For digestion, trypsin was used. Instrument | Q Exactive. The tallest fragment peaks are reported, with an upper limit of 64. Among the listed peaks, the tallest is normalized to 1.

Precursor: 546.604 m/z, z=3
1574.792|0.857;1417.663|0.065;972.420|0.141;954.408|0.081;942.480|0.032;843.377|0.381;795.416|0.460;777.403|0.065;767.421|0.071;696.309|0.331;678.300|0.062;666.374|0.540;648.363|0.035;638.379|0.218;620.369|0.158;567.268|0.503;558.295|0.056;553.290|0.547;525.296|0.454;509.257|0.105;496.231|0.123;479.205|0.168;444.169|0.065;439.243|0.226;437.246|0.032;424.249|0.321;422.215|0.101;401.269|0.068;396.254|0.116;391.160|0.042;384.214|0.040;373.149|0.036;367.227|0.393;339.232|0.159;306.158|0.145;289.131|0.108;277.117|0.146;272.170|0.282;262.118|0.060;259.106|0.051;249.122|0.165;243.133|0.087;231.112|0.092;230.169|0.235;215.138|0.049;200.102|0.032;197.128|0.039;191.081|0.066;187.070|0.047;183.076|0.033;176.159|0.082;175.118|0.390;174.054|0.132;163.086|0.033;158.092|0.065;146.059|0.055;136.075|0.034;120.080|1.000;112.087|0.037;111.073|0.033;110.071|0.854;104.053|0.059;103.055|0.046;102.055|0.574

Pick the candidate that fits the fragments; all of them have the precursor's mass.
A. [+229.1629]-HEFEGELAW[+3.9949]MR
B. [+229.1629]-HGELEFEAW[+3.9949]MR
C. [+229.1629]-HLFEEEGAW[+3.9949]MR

Pick B, [+229.1629]-HGELEFEAW[+3.9949]MR.

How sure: 90%
Identified fragments: 102.055 -> E immonium, 104.053 -> M immonium, 110.071 -> H immonium, 112.087 -> R-NH3 immonium, 120.080 -> F immonium, 158.092 -> y1-NH3, 175.118 -> y1, 187.070 -> internal-GE, 215.138 -> internal-EL-CO, 230.169 -> tag ion, 243.133 -> internal-EL, 249.122 -> internal-EF-CO, 259.106 -> internal-EF-H2O, 262.118 -> internal-AW[+3.9949], 277.117 -> internal-EF, 289.131 -> y2-NH3, 306.158 -> y2, 339.232 -> a1, 367.227 -> b1, 373.149 -> internal-EAW[+3.9949]-H2O, 391.160 -> internal-EAW[+3.9949], 396.254 -> a2, 424.249 -> b2, 479.205 -> y3-NH3, 496.231 -> y3, 525.296 -> a3, 553.290 -> b3, 567.268 -> y4, 638.379 -> a4, 648.363 -> b4-H2O, 666.374 -> b4, 678.300 -> y5-H2O, 696.309 -> y5, 767.421 -> a5, 777.403 -> b5-H2O, 795.416 -> b5, 843.377 -> y6, 942.480 -> b6, 954.408 -> y7-H2O, 972.420 -> y7